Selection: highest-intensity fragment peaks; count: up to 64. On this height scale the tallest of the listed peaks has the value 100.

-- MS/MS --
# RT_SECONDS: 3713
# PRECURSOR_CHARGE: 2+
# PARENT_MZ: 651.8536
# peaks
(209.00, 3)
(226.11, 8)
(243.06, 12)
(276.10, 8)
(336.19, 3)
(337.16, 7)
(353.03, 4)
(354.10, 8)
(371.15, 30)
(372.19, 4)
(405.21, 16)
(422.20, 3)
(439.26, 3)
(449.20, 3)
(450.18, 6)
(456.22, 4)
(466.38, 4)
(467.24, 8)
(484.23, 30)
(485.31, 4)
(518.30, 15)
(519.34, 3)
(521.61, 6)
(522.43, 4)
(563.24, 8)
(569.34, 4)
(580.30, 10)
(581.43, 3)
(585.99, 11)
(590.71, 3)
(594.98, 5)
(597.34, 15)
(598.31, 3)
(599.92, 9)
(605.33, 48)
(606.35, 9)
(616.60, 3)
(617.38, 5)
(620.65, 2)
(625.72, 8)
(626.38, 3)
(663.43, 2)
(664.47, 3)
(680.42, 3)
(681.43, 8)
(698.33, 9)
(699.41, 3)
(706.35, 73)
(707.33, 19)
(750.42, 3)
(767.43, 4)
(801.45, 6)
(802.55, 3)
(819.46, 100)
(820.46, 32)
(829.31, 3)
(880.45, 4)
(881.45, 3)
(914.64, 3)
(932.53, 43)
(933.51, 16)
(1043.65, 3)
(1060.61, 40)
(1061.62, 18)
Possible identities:
* NQQILTSLETR	99%
Explained intensity: 86% | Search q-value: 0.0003 | Neutral mass: 1301.693 Da
Peak assignments:
226.11	b2-NH3+
243.06	b2+
276.10	y2+
354.10	b3-NH3+
371.15	b3+
372.19	b3+ M+1
405.21	y3+
456.22	a4+
466.38	b4-H2O+
467.24	b4-NH3+
484.23	b4+
485.31	b4+ M+1
518.30	y4+
519.34	y4+ M+1
569.34	a5+
580.30	b5-NH3+
581.43	b5-NH3+ M+1
585.99	y10-H2O++
597.34	b5+
598.31	b5+ M+1
605.33	y5+
606.35	y5+ M+1
680.42	b6-H2O+
681.43	b6-NH3+
698.33	b6+
699.41	b6+ M+1
706.35	y6+
707.33	y6+ M+1
767.43	b7-H2O+
801.45	y7-H2O+
802.55	y7-H2O+ M+1
819.46	y7+
820.46	y7+ M+1
880.45	b8-H2O+
932.53	y8+
933.51	y8+ M+1
1043.65	y9-NH3+
1060.61	y9+
1061.62	y9+ M+1

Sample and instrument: The study covers Mesomycoplasma hyopneumoniae 232 and Mycoplasma feriruminatoris. Recorded for this sample: strain: 232; material: cells; medium: Hayflick medium without glucose with 0.5% sodium pyruvate; time: 48 h growth. The digesting enzyme was trypsin. Data were collected with CID fragmentation on LTQ Orbitrap Velos. The fragment scans are low resolution (about ±0.5 m/z).